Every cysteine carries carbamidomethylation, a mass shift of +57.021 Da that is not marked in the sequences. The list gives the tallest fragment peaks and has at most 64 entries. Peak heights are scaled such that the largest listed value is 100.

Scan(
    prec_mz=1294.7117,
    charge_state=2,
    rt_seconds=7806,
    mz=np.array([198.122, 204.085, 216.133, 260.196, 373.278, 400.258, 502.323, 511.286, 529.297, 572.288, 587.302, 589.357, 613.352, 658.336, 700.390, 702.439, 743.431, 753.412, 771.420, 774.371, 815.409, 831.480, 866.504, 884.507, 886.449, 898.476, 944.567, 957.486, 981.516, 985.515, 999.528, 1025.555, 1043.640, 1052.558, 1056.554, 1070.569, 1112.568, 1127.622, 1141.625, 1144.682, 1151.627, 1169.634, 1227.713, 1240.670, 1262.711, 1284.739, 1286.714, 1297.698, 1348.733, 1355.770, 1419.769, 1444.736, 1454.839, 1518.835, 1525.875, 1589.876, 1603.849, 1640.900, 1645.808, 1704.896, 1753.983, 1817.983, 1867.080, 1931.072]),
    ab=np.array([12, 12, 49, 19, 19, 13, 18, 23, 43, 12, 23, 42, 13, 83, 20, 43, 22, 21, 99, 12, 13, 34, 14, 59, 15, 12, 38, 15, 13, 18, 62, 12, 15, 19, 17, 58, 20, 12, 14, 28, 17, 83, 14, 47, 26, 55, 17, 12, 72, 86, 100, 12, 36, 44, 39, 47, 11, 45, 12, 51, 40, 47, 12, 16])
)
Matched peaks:
y2: 260.196
y3: 373.278
y4: 502.323
y5: 589.357
y6: 702.439
y7: 831.480
y8: 944.567
y9: 1043.640
y10: 1144.682
y12: 1348.733
y13: 1419.769
y14: 1518.835
y15: 1589.876
y16: 1704.896
y17: 1817.983
y18: 1931.072
b4: 400.258
b5: 529.297
b6: 658.336
b7: 771.420
b8: 884.507
b9: 999.528
b10: 1070.569
b11: 1169.634
b12: 1240.670
b13: 1297.698
b14: 1444.736
y11-CH4SO: 1227.713
y12-CH4SO: 1284.739
y13-CH4SO: 1355.770
y14-CH4SO: 1454.839
y15-CH4SO: 1525.875
y16-CH4SO: 1640.900
y17-CH4SO: 1753.983
y18-CH4SO: 1867.080
b5-H2O: 511.286
b7-H2O: 753.412
b8-H2O: 866.504
b9-H2O: 981.516
b10-H2O: 1052.558
b11-H2O: 1151.627
a7: 743.431
p-CH4SO++: 1262.711
internal-SK-H2O: 198.122
internal-SK: 216.133
Sequences that fit:
1. ALSKEEILDAVAGM[Oxidation]TVLELSELIK (99%)
Mods: oxidation on M14
Theoretical neutral mass: 2587.4030 Da
Precursor mass error: +2.2 ppm
Share of listed intensity explained: 86%
Bond coverage: 19 of 23
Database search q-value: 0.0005
Measured neutral mass: 2587.409 Da

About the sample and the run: The protein sample was treated with trypsin for digestion. Data were collected with HCD fragmentation on Q Exactive Plus.